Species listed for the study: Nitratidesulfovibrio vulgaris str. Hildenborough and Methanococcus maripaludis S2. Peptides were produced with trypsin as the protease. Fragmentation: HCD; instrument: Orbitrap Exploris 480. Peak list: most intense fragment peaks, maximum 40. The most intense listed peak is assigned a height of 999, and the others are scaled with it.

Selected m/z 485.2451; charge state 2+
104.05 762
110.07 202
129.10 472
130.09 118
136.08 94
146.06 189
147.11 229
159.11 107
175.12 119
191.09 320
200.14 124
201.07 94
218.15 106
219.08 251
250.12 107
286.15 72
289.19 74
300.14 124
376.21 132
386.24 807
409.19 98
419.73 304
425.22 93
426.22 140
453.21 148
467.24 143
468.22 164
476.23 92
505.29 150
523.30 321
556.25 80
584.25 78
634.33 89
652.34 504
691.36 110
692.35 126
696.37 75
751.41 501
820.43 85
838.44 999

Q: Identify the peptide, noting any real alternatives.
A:
#1 MSVEHPAAK, confident, 99%

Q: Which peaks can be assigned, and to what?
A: M immonium (104.05) | H immonium (110.07) | y1-18 (129.10) | y1-17 (130.09) | y1 (147.11) | a2 (191.09) | y2-18 (200.14) | b2-18 (201.07) | y2 (218.15) | b2 (219.08) | y3 (289.19) | b3-18 (300.14) | y7^2 (376.21) | y4 (386.24) | y8^2 (419.73) | int. SVEH (453.21) | y5 (523.30) | a5 (556.25) | b5 (584.25) | y6-18 (634.33) | y6 (652.34) | y7 (751.41) | y8-18 (820.43) | y8 (838.44)

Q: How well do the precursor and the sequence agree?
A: The deviation from the calculated m/z of 485.2448 is +0.7 ppm.

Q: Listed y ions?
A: y1, y2, y3, y4, y5, y6, y7 and y8.

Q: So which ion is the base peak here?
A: m/z 838.44 is y8: the last 8 residues (SVEHPAAK), charge 1+.

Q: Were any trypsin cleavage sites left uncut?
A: Zero missed sites.